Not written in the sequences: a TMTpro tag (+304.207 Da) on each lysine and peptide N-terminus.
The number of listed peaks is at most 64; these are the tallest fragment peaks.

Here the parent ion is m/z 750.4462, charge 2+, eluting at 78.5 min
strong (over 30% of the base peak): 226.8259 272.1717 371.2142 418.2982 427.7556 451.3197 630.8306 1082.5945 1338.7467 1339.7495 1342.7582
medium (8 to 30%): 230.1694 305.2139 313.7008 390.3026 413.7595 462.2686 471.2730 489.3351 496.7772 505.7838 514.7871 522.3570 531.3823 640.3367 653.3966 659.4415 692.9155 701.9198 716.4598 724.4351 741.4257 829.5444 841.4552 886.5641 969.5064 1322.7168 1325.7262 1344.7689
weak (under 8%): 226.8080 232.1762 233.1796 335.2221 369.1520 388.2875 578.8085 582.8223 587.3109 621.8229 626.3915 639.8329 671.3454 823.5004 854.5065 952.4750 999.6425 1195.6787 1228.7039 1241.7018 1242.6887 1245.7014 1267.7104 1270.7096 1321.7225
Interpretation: ILQGLGLNDRP
Certainty: high, 99%
PTMs: only the fixed ones
Explained intensity: 23%
Bond coverage: 9 of 10
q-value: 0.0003
Organism: Bdellovibrio bacteriovorus
Neutral mass: 1498.878 Da
Fragment matches:
ion	m/z
y2	272.1717
y6	671.3454
y8	841.4552
y9	969.5064
y10	1082.5945
b1	418.2982
b2	531.3823
b3	659.4415
b4	716.4598
b5	829.5444
b6	886.5641
b7	999.6425
b9	1228.7039
b10++	692.9155
y9-NH3	952.4750
a1	390.3026
intact tag	305.2139
Further peaks fit a co-eluting peptide: IAHDISSYSFVAMAK/3 at m/z 750.08, with y1 451.3197, b2 489.3351, y2 522.3570, b3 626.3915, y3 653.3966, y4 724.4351, b4 741.4257, y5 823.5004, b5 854.5065

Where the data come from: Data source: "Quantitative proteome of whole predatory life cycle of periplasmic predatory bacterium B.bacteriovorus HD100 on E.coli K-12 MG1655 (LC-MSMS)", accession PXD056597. Organism of origin: Bdellovibrio bacteriovorus HD100. Sample conditions: strain: HD100 and K-12 MG1655; material: cell pellet; genotype: wild type; medium: Ca/HEPES buffer. Protein digestion was performed with trypsin. The data come from Orbitrap Fusion Lumos.